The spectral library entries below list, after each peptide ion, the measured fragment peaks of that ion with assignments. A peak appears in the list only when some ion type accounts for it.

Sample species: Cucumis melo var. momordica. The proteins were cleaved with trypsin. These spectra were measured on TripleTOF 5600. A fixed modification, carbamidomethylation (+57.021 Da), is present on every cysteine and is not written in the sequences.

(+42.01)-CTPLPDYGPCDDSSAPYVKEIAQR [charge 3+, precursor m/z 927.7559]
    [175.120, 4] y1
    [374.213, 4] y3
    [433.176, 5] PDYG internal
    [487.297, 5] y4
    [496.225, 6] b4-H2O
    [552.310, 21] y9²⁺
    [616.339, 7] y5
    [843.503, 7] y7
    [918.448, 5] y16²⁺
    [1103.622, 31] y9
    [1174.665, 11] y10
    [1348.738, 7] y12
    [1463.767, 5] y13
    [1892.895, 12] y17
    [2055.965, 13] y18
    [2268.034, 100] y20
    [2381.124, 7] y21
How sure: 99%

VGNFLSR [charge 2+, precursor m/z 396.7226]
    [120.081, 18] immonium F
    [129.103, 23] a2
    [157.099, 16] b2
    [175.118, 2] y1
    [243.141, 2] a3
    [262.150, 9] y2
    [271.142, 10] b3
    [375.238, 25] y3
    [390.217, 6] a4
    [418.214, 3] b4
    [504.284, 2] y4-H2O
    [522.306, 30] y4
    [619.321, 3] y5-NH3
    [636.350, 41] y5
    [676.346, 20] y6-NH3
    [693.371, 100] y6
How sure: 99%

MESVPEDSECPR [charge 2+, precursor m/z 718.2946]
    [104.053, 10] immonium M
    [233.096, 28] a2
    [261.090, 57] b2
    [330.112, 100] b3-H2O
    [348.122, 72] b3
    [419.196, 21] a4
    [429.180, 60] b4-H2O
    [447.189, 13] b4
    [648.275, 18] y5
    [763.303, 19] y6
    [892.344, 13] y7
    [989.400, 59] y8
    [1088.470, 12] y9
    [1175.501, 56] y10
    [1304.544, 9] y11
How sure: 99%